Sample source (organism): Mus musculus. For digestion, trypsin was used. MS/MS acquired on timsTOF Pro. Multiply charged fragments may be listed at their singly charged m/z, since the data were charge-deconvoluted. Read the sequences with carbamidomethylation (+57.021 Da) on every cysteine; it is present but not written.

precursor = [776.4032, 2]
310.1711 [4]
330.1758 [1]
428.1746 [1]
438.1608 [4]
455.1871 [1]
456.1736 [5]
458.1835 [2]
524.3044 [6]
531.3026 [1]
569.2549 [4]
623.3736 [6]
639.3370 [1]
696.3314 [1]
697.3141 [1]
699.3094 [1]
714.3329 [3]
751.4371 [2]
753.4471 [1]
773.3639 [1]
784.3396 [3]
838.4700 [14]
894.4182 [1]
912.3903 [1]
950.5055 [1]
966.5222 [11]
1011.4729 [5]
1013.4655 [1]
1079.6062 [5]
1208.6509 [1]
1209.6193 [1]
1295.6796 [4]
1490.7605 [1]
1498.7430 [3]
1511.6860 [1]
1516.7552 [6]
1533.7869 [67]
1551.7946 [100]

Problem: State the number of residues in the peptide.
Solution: The peptide has 12 residues.

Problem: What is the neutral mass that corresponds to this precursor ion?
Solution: That works out to 1550.792 Da: (m/z − 1.00728) × 2.

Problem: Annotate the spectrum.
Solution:
| m/z | ion |
|---|---|
| 310.1711 | y2 +YK |
| 524.3044 | y3 +K[hydroxyisobutyryl] |
| 623.3736 | y4 +V |
| 751.4371 | y5 +Q |
| 838.4700 | y6 +S |
| 966.5222 | y7 +Q |
| 1079.6062 | y8 +L |
| 1208.6509 | y9 +E |
| 1295.6796 | y10 +S |
| 714.3329 | b6 |
| 531.3026 | y8-18^2 |
| 639.3370 | y10-18^2 |
| 455.1871 | b4-18 |
| 456.1736 | b4-17 |
| 569.2549 | b5-17 |
| 696.3314 | b6-18 |
| 697.3141 | b6-17 |
| 784.3396 | b7-17 |
| 912.3903 | b8-17 |
| 1011.4729 | b9-17 |
| 1551.7946 | p |

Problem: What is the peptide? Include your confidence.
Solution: QQSELQSQVK[hydroxyisobutyryl]YK
Confidence: 0.90
Alternatives: none found